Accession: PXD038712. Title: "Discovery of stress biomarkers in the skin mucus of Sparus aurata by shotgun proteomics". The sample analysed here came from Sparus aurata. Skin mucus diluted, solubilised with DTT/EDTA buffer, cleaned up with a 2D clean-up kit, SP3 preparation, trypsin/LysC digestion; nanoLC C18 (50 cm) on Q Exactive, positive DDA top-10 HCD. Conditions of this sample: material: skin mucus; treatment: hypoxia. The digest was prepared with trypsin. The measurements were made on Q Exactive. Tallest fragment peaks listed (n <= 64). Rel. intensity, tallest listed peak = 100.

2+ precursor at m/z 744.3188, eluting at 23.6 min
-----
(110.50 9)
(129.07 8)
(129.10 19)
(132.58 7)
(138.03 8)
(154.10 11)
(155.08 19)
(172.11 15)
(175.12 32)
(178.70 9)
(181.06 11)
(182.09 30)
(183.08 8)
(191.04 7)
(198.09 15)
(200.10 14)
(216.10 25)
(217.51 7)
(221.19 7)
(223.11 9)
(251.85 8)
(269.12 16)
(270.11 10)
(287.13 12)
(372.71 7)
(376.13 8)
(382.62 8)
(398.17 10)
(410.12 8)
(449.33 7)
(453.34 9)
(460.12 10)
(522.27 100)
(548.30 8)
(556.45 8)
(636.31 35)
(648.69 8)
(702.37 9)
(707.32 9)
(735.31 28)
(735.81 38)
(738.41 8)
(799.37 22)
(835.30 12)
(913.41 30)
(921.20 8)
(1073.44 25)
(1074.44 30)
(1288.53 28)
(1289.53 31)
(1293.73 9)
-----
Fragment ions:
mz,ion
175.12,y1
522.27,y4
636.31,y5
799.37,y6
913.41,y7
1073.44,y8
1288.53,y10
200.10,b2
287.13,b3
182.09,b2-18
183.08,b2-17
269.12,b3-18
270.11,b3-17
398.17,b4-17
835.30,b7-17
172.11,a2
735.31,precursor-18(2+)
735.81,precursor-17(2+)
198.09,internal SQ-18
216.10,internal SQ
376.13,internal SQC[Carbamidomethyl]
1074.44,y8 13C
1289.53,y10 13C
Match: QASQC[Carbamidomethyl]NYNPSYR 0.99
PTMs: carbamidomethylation on C5
Calculated monoisotopic mass: 1486.6259 Da
Precursor mass error: -1.9 ppm
Matched intensity: 69%
Cleavages seen: 8 of 11
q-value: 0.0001
Species: Sparus aurata
Order not fixed by the main ion series: Q1-A2, P9-Y11